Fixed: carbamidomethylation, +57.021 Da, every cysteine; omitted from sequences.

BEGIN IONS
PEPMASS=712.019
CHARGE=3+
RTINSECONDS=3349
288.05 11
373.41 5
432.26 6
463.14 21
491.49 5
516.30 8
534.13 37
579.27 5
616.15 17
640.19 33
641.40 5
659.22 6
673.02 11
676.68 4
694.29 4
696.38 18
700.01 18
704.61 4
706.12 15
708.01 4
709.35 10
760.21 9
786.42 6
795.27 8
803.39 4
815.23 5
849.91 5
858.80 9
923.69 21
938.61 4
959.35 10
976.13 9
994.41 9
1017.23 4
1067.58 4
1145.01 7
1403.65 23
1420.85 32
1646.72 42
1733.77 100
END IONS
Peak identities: 709.35 -> y12(2+), 760.21 -> y13(2+), 1646.72 -> y15, 1733.77 -> y16, 923.69 -> y17(2+), 959.35 -> y18(2+), 640.19 -> y18(3+), 1017.23 -> y19(2+), 288.05 -> b3, 616.15 -> b7, 534.13 -> b11(2+), 994.41 -> b19(2+), 803.39 -> y7-NH3, 786.42 -> y14-H2O(2+), 706.12 -> prec-H2O(3+)
Candidates:
* TDAISGATHNVSCEYKPVGK, confident, 99%
Mods: only the fixed ones; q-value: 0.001; From protein: Cobalamin biosynthesis protein domain-containing protein (dnm_030350, A0A975BKD8); Position in protein: 297-316; Species: Desulfonema magnum; Order taken from the database: G6-A7, H9-V11, S12-G19

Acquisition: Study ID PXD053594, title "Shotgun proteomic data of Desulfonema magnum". Sample organism: Desulfonema magnum str. Montpellier. The digestion used trypsin. Acquisition instrument: Bruker Daltonics amaZon series. Fragment m/z values are accurate only to about 0.5.